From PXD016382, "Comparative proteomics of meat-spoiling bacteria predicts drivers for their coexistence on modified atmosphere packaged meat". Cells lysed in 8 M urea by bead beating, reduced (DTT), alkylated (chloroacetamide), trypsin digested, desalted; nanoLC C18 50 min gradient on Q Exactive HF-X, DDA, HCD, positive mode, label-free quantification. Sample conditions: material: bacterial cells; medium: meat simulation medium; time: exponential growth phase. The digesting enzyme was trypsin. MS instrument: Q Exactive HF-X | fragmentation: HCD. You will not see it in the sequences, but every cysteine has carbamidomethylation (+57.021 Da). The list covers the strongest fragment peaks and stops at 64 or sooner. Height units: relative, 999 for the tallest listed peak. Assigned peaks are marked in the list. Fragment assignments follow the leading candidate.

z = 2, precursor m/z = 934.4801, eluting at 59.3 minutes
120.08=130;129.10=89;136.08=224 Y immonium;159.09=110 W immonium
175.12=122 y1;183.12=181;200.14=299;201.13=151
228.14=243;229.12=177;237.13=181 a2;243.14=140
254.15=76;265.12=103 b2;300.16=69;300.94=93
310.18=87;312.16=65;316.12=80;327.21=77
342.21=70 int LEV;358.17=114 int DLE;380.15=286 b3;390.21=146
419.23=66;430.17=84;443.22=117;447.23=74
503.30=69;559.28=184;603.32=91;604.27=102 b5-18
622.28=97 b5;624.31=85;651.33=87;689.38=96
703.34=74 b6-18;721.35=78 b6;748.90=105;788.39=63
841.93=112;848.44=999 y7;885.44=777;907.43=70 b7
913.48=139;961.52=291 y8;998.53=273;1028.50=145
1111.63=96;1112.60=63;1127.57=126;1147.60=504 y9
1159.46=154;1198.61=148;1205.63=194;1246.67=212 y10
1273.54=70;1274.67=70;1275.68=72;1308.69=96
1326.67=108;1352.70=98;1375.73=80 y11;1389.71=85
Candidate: TYDLEVWIPAQDVYR
Confidence: 60%
Competing matches: TYDLEVWIPAQETFR (prob. 35%)